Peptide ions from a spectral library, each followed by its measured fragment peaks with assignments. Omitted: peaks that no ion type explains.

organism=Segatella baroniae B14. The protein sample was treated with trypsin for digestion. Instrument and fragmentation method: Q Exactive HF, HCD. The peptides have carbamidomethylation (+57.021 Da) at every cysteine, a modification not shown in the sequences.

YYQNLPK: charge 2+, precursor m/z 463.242
70.066 47 immonium P
84.045 17 immonium Q-NH3
84.081 64 immonium K-NH3
86.097 135 immonium L/I
87.056 10 immonium N
101.071 33 immonium Q
129.102 94 y1-H2O
130.086 42 y1-NH3
136.076 999 immonium Y
147.113 84 y1
226.155 42 y2-H2O
243.109 71 int. QN
244.166 246 y2
292.129 58 int. YQ
299.139 256 a2
327.134 23 b2
356.193 55 int. QNL
357.249 37 y3
381.710 10 y6++
406.172 66 int. YQN
471.293 44 y4
519.257 23 int. YQNL
582.326 90 y5-NH3
599.351 117 y5
762.415 84 y6
Certainty: very high

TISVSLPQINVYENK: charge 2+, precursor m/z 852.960
129.102 74 y1-H2O
136.076 151 immonium Y
147.113 81 y1
159.113 61 int. SV-CO
187.108 65 int. SV
187.144 402 a2
215.139 184 b2
226.118 103 int. PQ
256.129 91 int. SVS-H2O
261.155 65 y2
274.141 69 int. SVS
284.160 281 b3-H2O
302.171 123 b3
339.202 78 int. LPQ
383.229 68 b4-H2O
453.248 81 int. PQIN
552.318 118 int. PQINV
552.788 106 y9++
553.259 121 y4
652.334 58 y5
715.380 51 int. PQINVY
766.372 142 y6
879.456 88 y7
1104.568 999 y9
1217.652 101 y10
1304.684 203 y11
1490.783 102 y13
Certainty: very high

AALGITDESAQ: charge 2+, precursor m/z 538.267
84.045 283 immonium E-H2O
86.097 527 immonium L/I
101.071 76 immonium Q
102.055 88 immonium E
115.087 95 a2
130.050 696 y1-NH3
143.082 127 b2
143.118 78 int. LG-CO
147.077 999 y1
159.076 34 int. SA
171.113 71 int. LG
187.144 37 int. IT-CO
199.071 34 int. TD-H2O
200.103 51 y2-H2O
201.087 86 y2-NH3
215.139 41 int. IT
217.082 107 int. TD
218.114 216 y2
242.150 100 int. ALG
245.077 67 int. DE
256.167 67 b3
272.160 33 int. GIT
285.192 58 a4
305.145 59 y3
313.187 305 b4
314.098 57 int. DES-H2O
332.110 42 int. DES
346.125 83 int. TDE
355.237 32 int. ALGI
398.277 126 a5
426.273 53 b5
433.157 46 int. TDES
Certainty: very high

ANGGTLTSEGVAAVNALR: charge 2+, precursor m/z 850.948
175.119 76 y1
186.087 40 b2
198.087 26 int. GGT-H2O
215.138 27 int. TL
216.098 37 int. GGT
283.104 40 b4-NH3
288.203 32 y2
330.140 28 int. NGGT
359.239 47 y3
383.167 88 b5-H2O
384.150 87 b5-NH3
401.177 30 b5
473.283 169 y4
486.266 35 a6
496.250 73 b6-H2O
497.237 71 b6-NH3
514.259 34 b6
572.351 138 y5
597.299 57 b7-H2O
598.284 54 b7-NH3
643.388 248 y6
714.425 537 y7
813.499 140 y8
841.947 28 precursor-H2O++
870.516 731 y9
981.556 27 y10-H2O
999.558 373 y10
1068.579 45 y11-H2O
1086.589 916 y11
1169.628 61 y12-H2O
1187.636 999 y12
1282.707 26 y13-H2O
1300.723 336 y13
1401.773 67 y14
1458.780 34 y15
1515.821 40 y16
Certainty: very high